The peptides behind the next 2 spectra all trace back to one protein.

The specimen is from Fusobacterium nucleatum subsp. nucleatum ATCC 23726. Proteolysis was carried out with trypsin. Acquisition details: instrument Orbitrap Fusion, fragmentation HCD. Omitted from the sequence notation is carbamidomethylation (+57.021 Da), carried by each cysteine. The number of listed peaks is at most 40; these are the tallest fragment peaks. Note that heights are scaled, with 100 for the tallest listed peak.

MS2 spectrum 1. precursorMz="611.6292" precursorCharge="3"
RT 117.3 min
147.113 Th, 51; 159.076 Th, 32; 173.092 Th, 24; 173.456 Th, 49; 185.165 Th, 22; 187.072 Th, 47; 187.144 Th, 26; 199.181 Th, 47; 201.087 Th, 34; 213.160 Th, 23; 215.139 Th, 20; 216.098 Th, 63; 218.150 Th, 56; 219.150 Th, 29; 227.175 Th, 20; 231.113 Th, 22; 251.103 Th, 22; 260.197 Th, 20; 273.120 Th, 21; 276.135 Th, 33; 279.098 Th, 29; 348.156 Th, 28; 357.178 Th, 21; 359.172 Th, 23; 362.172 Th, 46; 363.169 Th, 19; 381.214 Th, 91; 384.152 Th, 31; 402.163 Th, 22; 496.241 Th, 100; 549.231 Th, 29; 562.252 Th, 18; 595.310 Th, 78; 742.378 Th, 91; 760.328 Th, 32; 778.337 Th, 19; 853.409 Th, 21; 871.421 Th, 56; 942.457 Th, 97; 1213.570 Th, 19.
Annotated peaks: y(1) +K 147.113, y(2) +A 218.150, y(3) +Y 381.214, y(4) +D 496.241, y(5) +V 595.310, y(6) +F 742.378, y(7) +E 871.421, y(8) +A 942.457, b(2) +AD 187.072, b(4) +SQ 402.163, b(5) +F 549.231, b(7) +QT 778.337, y(7)-18 853.409, b(4)-18 384.152, b(7)-18 760.328, a(2) 159.076, internal-AE-28 173.092, internal-TL-28 187.144, internal-AE 201.087, internal-TL 215.139, internal-SQ 216.098, internal-DY-28 251.103, internal-QF 276.135, internal-DY 279.098, internal-AEF 348.156, internal-FVD 362.172, internal-SQF 363.169
Ranking:
- ADSQFQTLAEFVDYAK (0.99)

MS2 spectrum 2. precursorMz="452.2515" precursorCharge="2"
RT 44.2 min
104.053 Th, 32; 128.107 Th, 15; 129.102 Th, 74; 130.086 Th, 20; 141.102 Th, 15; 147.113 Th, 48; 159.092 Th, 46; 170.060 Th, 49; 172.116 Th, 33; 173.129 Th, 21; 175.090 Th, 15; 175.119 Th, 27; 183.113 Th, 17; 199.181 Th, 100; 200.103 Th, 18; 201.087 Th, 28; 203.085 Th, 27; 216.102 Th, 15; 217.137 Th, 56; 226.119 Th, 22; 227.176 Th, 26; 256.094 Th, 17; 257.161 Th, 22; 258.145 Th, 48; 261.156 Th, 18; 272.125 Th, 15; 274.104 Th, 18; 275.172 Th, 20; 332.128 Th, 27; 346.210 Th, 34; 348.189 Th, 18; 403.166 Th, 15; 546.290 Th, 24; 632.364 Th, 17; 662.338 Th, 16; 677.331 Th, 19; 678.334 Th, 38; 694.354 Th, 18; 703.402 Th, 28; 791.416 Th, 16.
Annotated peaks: y(1) +K 147.113, y(2) +Q 275.172, y(3) +A 346.210, y(5) +AE 546.290, y(6) +M 677.331, b(2) +IL 227.176, y(1)-18 129.102, y(1)-17 130.086, y(2)-18 257.161, y(2)-17 258.145, a(2) 199.181, internal-AEA 272.125, internal-MAE 332.128, internal-MAEA 403.166, imm. M 104.053
Ranking:
- ILMAEAQK (0.99)

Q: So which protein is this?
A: Recombinase RecA (HMPREF0397_1072, D5RCY7).

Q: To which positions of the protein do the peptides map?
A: ILMAEAQK (56-63), ADSQFQTLAEFVDYAK (137-152).

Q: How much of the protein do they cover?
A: The peptides cover 24 of the 325 residues, i.e. 7%.